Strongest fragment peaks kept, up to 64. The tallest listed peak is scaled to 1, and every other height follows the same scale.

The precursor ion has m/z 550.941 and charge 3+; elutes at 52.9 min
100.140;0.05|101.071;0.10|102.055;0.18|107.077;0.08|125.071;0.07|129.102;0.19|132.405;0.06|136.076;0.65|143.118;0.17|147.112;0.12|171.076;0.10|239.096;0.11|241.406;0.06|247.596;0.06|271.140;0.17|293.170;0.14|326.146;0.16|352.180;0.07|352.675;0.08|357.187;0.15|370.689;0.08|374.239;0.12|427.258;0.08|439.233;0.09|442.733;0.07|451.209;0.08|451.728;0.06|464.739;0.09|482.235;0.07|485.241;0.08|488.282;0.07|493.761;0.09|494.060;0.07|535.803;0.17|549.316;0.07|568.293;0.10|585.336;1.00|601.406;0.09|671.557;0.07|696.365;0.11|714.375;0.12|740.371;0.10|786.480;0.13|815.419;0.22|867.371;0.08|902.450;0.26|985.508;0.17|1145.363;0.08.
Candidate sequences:
1. NK[GG]QTYSTEPNNLK	0.99
Bonds covered: 9 of 12 | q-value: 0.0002 | Protein match: Large ribosomal subunit protein eL28 (RPL28, P46779) | Residues: 21-33 | Neutral mass: 1649.801 Da | Order not fixed by the main ion series: N1-K2, T4-Y5, N11-L12
Fragment matches: y1 (147.112); y3 (374.239); y4 (488.282); y5 (585.336); y5^2+ (293.170); y6 (714.375); y7 (815.419); y8 (902.450); y8^2+ (451.728); b2 (357.187); b3 (485.241); y1-H2O (129.102); y6-H2O (696.365); y8-H2O^2+ (442.733); b4-H2O (568.293); internal PNN (326.146); imm Q (101.071); imm E (102.055); imm Y (136.076)

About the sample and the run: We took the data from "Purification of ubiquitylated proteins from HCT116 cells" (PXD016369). Derived from Homo sapiens. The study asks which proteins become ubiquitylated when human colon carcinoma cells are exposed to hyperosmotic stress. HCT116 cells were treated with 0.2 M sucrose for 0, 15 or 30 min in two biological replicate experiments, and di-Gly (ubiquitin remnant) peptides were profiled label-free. For digestion, trypsin was used. MS/MS acquired on Q Exactive.